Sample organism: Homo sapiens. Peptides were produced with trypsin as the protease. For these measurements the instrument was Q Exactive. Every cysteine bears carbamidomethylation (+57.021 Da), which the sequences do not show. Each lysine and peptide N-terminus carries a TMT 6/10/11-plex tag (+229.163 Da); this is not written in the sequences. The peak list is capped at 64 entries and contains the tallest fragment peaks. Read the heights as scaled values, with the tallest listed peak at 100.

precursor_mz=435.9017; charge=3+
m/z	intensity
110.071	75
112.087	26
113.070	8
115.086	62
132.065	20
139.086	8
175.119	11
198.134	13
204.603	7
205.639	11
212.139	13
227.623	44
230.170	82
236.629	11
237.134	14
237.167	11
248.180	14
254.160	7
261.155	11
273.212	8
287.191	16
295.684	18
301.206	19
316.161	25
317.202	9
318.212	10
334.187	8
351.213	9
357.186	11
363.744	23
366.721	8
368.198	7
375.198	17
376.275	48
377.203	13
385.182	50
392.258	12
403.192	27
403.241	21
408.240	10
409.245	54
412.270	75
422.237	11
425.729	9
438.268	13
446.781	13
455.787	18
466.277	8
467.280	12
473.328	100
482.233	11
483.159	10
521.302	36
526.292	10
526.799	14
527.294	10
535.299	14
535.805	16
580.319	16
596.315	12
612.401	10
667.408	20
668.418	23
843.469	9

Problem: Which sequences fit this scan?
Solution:
1. AHVT[Phospho]DPK | 90%

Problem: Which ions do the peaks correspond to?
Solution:
473.328,y2
230.170,intact tag
110.071,imm. H
376.275,y1
403.241,precursor-98(3+)
301.206,b1
438.268,b2
237.167,y2(2+)
273.212,a1
368.198,b5-98(2+)

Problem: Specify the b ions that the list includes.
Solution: b1 and b2.

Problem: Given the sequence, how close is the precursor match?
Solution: The error is -4.8 ppm relative to the theoretical m/z of 435.9038.

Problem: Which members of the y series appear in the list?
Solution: y1 and y2.

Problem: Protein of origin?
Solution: Nesprin-2 (SYNE2, Q8WXH0), residues 6687 to 6693.